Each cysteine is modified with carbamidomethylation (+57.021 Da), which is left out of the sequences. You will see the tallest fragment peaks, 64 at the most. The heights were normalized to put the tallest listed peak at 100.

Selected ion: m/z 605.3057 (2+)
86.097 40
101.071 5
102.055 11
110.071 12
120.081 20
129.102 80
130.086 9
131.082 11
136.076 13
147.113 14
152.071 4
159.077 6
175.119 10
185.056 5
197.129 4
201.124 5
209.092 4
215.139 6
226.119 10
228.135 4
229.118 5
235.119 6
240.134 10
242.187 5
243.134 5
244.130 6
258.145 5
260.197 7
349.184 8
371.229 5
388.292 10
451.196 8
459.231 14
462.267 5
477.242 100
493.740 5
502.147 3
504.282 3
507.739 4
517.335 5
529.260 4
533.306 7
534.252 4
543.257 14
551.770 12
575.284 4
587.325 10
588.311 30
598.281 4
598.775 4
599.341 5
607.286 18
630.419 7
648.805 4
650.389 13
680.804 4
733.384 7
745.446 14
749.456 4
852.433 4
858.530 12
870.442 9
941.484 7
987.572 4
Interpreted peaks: -
Ranking: unassigned

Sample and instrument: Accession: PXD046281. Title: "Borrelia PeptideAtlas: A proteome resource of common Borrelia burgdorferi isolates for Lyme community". Sampled organism(s): Borreliella burgdorferi. Experimental condition: run type: fraction series; strain: B31-5A4; extract: total proteome, high pH reversed-phase fractionation; fraction: fraction 5.